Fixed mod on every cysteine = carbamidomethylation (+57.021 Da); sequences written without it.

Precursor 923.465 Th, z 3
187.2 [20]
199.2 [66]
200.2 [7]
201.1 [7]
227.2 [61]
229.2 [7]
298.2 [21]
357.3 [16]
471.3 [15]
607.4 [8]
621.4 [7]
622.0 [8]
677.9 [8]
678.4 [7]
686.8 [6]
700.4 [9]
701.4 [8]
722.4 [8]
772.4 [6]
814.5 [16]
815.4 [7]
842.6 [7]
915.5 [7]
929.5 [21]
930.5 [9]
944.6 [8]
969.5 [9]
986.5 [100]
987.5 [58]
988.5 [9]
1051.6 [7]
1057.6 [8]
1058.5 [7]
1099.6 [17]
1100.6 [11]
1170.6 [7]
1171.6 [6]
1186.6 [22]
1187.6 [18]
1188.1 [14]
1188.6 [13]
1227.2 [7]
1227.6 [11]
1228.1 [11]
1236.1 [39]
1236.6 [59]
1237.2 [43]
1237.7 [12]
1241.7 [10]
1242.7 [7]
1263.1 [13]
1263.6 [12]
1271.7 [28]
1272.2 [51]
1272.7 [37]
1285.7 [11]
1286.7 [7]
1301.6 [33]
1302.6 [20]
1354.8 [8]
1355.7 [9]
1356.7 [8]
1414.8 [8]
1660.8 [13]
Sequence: IIAPSWNTDKDLIDSIGDNNDNPIK
Match confidence: confident, 99%
Modifications: none; Elemental formula: C120H190N32O43; Calculated mass: 2767.3665 Da; Share of listed intensity explained: 55%; Backbone bonds with an ion: 13 of 24; Protein match: Uncharacterized protein (Nmar_0350, A9A462); Taxon: Nitrosopumilus maritimus; Order not fixed by the main ion series: P4-D11, N20-D21, P23-K25
Annotation:
  357.3 y3
  471.3 y4
  700.4 y6
  814.5 y7
  929.5 y8
  986.5 y9
  1099.6 y10
  1186.6 y11
  1301.6 y12
  1414.8 y13
  1236.1 y22(2+)
  1271.7 y23(2+)
  227.2 b2
  298.2 b3
  1241.7 b11
  621.4 b11(2+)
  1354.8 b12
  677.9 b12(2+)
  1227.2 y22-H2O(2+)
  199.2 a2
  815.4 y7 M+1
  930.5 y8 M+1
  987.5 y9 M+1
  1100.6 y10 M+1
  1242.7 b11 M+1
  1302.6 y12 M+1

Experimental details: Taxon: Nitrosopumilus maritimus SCM1. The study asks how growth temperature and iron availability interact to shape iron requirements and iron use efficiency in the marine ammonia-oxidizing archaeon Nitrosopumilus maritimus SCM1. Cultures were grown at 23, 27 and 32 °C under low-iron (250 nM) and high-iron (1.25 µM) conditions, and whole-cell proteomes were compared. Sample conditions: strain: SCM1; material: whole cells; medium: trace metal clean medium with 1 mM ammonia. The enzyme used for digestion was trypsin. The instrument in this experiment was Orbitrap Fusion. Fragment m/z values are accurate only to about 0.5.